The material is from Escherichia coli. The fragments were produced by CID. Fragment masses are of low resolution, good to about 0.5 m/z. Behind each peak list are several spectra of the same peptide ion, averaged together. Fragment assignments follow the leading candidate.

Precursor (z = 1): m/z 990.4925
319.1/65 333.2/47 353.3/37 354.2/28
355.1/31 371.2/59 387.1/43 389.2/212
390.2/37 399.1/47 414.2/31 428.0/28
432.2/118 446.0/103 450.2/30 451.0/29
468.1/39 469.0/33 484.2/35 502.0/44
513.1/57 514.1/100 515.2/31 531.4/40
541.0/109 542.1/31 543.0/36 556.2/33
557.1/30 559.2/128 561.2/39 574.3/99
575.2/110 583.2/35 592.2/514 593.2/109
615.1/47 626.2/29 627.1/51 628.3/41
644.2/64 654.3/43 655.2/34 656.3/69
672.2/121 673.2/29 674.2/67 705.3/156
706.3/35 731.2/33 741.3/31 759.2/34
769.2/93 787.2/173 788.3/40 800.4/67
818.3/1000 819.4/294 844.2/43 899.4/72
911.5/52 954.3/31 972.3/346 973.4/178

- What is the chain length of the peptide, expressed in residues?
  9 residues.

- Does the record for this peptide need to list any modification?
  Yes; carbamidomethylation on C5.

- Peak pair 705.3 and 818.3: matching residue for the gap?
  That is a gap of 113.0, so it matches leucine or isoleucine (L/I) (residue mass 113.1).

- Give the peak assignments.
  [(432.2, "y4"), (592.2, "y5"), (705.3, "y6"), (818.3, "y7"), (559.2, "b5"), (672.2, "b6"), (787.2, "b7"), (574.3, "y5-H2O"), (575.2, "y5-NH3"), (769.2, "b7-H2O"), (972.3, "precursor-H2O"), (593.2, "y5 13C"), (673.2, "b6 13C"), (706.3, "y6 13C"), (788.3, "b7 13C"), (819.4, "y7 13C")]

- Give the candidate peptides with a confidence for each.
  GDLIC(cam)LDGK
Probability correct: 99%

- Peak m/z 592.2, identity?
  Identity of m/z 592.2: y5 - the last 5 residues (CLDGK), charge 1+.

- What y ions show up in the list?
  y4, y5, y6 and y7.

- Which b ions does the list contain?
  b5, b6 and b7.

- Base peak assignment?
  m/z 818.3 represents y7, namely the last 7 residues (LICLDGK), charge 1+.